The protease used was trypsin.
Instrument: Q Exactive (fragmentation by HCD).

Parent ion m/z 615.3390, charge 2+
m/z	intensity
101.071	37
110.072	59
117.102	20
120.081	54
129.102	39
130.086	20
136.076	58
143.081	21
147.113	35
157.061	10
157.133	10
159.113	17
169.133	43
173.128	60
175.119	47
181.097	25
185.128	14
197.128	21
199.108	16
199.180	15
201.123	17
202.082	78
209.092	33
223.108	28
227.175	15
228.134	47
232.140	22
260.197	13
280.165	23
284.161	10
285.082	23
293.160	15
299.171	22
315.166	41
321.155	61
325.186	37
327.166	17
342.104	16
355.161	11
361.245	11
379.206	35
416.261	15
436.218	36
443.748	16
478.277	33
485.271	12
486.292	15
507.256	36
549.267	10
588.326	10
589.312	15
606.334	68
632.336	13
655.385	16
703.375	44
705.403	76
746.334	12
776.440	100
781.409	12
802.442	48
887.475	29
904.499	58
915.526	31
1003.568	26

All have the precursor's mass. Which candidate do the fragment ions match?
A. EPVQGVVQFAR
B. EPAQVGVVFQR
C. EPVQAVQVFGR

Option C.

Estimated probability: 90%
Assignments: 101.071 = imm(Q), 120.081 = imm(F), 175.119 = y1, 199.108 = a2, 209.092 = b2-H2O, 232.140 = y2, 299.171 = internal VQA, 325.186 = internal PVQ, 379.206 = y3, 436.218 = b4-H2O, 478.277 = y4, 507.256 = b5-H2O, 589.312 = y5-NH3, 606.334 = y5, 705.403 = y6, 776.440 = y7, 887.475 = y8-NH3, 904.499 = y8, 1003.568 = y9